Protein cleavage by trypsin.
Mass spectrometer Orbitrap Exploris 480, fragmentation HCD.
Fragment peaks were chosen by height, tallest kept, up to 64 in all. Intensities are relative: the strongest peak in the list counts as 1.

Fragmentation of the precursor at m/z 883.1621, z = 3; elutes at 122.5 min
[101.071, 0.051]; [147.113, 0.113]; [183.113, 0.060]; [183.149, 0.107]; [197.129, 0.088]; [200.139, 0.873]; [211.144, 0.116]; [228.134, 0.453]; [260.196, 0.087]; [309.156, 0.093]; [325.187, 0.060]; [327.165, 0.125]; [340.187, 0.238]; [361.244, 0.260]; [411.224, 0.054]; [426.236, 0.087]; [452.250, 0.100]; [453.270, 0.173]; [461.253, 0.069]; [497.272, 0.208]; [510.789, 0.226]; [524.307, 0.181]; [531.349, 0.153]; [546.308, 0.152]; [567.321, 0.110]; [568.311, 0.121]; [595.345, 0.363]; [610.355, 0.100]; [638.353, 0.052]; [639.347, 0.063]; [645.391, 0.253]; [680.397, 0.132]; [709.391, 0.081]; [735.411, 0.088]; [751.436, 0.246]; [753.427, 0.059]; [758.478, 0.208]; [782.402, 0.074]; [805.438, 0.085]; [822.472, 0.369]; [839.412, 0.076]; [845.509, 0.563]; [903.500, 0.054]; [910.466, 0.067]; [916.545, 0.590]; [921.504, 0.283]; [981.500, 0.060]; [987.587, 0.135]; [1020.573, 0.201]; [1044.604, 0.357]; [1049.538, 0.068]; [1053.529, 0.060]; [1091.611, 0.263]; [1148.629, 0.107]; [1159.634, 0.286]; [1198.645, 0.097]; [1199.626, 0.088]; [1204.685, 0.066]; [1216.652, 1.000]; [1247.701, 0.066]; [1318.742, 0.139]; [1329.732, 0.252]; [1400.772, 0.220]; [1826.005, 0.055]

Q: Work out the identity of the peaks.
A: y13 1216.65, a2 200.14, y9 916.55, y8 845.51, b2 228.13, b8 822.47, internal PIELAA 595.35, y11 1044.60, y12 1159.63, y3 361.24, y6 645.39, y14 1329.73, b7 751.44, internal PIE 340.19, y15 1400.77, y7 758.48, internal PTQVA 497.27, b10 1020.57, internal PIELA 524.31, internal IPIE 453.27, y5 531.35, b13 1318.74, y10 987.59, b6 680.40, internal PTQ 327.17, internal IP 211.14, y1 147.11, b11 1148.63, internal IP-CO 183.15, internal PTQVAI 610.36, y13-H2O 1198.65, internal PTQ-H2O 309.16, y13-NH3 1199.63, internal PTQV 426.24, y2 260.20, b8-NH3 805.44, b12 1247.70, b3 325.19, y19 1826.01, immonium Q 101.07

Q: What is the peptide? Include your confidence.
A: NIPIELAAPTQVAIGDGAASLNGLTLK (prob. 0.99)